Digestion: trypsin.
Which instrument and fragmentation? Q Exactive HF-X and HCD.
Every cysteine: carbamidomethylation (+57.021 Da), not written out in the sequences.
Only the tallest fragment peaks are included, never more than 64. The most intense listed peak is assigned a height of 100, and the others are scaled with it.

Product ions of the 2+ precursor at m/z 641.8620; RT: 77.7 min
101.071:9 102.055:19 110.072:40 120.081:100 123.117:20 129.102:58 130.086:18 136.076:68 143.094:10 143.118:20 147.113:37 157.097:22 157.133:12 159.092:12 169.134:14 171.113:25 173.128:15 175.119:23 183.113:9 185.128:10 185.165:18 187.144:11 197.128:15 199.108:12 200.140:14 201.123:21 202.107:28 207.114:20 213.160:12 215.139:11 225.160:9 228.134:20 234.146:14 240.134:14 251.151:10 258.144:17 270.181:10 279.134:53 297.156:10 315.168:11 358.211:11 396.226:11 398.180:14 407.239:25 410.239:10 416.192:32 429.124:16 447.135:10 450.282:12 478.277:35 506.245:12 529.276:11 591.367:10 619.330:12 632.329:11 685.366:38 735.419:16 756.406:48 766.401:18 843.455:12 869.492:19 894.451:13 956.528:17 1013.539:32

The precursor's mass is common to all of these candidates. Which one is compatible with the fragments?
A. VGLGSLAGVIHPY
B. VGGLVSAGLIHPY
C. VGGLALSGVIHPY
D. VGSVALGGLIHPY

A

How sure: 99%
What each peak is: 110.072 is Imm-H, 129.102 is a2, 136.076 is Imm-Y, 157.097 is b2, 228.134 is internal GLG, 240.134 is internal LGS-H2O, 258.144 is internal LGS, 270.181 is b3, 279.134 is y2, 315.168 is internal GLGS, 396.226 is b5-H2O, 398.180 is y3-H2O, 407.239 is internal GVIH, 416.192 is y3, 529.276 is y4, 685.366 is y6, 756.406 is y7, 869.492 is y8, 1013.539 is y10